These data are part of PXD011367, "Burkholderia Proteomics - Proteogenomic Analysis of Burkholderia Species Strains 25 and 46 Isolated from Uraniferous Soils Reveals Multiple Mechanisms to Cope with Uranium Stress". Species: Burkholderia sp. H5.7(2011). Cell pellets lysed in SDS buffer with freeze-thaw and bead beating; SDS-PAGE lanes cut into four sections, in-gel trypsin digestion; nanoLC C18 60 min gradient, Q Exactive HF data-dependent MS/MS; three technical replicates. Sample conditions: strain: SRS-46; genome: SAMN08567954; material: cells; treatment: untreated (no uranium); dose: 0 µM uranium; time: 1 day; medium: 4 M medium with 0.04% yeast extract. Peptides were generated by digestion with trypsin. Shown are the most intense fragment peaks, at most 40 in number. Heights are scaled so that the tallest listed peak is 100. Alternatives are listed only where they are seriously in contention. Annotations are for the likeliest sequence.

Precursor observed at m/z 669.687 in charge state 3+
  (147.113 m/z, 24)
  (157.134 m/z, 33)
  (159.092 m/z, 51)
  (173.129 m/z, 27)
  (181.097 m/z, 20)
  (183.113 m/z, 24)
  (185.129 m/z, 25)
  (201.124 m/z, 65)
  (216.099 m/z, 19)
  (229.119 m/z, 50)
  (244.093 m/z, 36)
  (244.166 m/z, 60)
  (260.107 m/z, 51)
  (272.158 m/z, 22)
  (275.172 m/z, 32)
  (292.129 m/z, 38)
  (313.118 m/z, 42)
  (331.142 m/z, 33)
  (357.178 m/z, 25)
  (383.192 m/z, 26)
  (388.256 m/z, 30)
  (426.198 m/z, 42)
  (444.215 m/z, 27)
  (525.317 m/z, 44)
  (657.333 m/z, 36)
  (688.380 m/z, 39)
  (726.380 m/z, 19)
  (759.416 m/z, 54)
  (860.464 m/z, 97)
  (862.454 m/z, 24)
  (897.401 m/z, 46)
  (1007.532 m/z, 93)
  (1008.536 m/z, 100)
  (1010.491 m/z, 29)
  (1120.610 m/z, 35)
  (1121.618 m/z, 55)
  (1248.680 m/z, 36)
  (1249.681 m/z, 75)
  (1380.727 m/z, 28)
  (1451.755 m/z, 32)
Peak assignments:
147.113	y1
275.172	y3
388.256	y4
525.317	y5
688.380	y6
759.416	y7
860.464	y8
1007.532	y9
1120.610	y10
1248.680	y12
229.119	b2
357.178	b3
426.198	b4-H2O
201.124	a2
157.134	internal-IA-CO
185.129	internal-IA
216.099	internal-QS
244.093	internal-DQ
260.107	internal-AMG
331.142	internal-AMGA
1008.536	y9 iso1
What it could be:
1) IDQSIAMGALFTAYHLGAK	99%
Intensity explained: 59%
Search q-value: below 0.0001
Neutral mass: 2006.039 Da
Order taken from the database: I1-D2, S4-M7, G8-A9, G17-A18